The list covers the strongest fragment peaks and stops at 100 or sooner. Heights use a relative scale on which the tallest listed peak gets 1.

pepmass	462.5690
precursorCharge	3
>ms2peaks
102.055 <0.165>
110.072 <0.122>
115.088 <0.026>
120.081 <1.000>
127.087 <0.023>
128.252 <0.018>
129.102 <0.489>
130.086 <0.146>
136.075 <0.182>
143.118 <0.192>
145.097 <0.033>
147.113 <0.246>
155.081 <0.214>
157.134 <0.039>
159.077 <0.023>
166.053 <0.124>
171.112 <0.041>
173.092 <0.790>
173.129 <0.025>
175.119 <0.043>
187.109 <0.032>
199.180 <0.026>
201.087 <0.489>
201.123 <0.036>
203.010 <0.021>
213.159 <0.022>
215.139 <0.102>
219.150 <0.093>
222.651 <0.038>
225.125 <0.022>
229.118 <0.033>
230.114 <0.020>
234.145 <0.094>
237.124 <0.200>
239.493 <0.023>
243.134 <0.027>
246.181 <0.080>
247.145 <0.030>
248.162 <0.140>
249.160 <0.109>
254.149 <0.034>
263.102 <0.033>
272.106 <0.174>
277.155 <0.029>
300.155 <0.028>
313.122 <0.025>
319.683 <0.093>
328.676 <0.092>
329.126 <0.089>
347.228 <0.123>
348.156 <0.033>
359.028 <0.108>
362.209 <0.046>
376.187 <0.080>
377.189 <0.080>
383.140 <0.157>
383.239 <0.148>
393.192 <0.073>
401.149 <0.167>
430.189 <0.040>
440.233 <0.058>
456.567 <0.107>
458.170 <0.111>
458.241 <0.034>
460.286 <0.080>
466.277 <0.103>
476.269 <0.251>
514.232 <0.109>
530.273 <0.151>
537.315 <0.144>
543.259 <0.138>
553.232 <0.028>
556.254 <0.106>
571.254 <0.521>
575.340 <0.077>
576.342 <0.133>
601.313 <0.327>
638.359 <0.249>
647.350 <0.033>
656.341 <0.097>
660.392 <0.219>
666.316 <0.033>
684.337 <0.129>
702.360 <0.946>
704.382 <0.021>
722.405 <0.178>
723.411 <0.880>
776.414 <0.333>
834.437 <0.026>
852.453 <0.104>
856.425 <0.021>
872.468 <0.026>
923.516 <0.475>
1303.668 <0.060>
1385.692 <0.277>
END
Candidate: C(pyrocam)KELGITAM(ox)HVK [75%]
Precursor neutral mass: 1384.685 Da
Annotation: 147.113 [y1]; 246.181 [y2]; 383.239 [y3]; 530.273 [y4]; 601.313 [y5]; 702.360 [y6]; 872.468 [y8]; 272.106 [b2]; 401.149 [b3]; 514.232 [b4]; 571.254 [b5]; 684.337 [b6]; 393.192 [b7^2+]; 856.425 [b8]; 129.102 [y1-H2O]; 130.086 [y1-NH3]; 466.277 [y4-CH4SO]; 537.315 [y5-CH4SO]; 638.359 [y6-CH4SO]; 383.140 [b3-H2O]; 543.259 [a5]; 656.341 [a6]; 456.567 [parent-H2O^3+]; 1385.692 [parent]; 300.155 [ELG internal]; 102.055 [Imm-E]; 110.072 [Imm-H]

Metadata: The sample is from Arabidopsis thaliana. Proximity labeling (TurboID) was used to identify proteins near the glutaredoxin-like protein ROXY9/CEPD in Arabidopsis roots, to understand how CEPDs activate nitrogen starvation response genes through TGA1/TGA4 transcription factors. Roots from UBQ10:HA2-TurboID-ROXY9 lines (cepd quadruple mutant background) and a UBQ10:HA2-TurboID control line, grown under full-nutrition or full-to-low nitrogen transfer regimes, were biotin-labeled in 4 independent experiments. Experimental condition: strain: Col-0; material: root; treatment: biotin 150 µM, 1 h; extract: streptavidin pull-down of biotinylated proteins. Proteins were cut into peptides with trypsin. These spectra were measured on Q Exactive HF. Where isotope peaks gave a fragment's charge, it was converted to its singly charged m/z.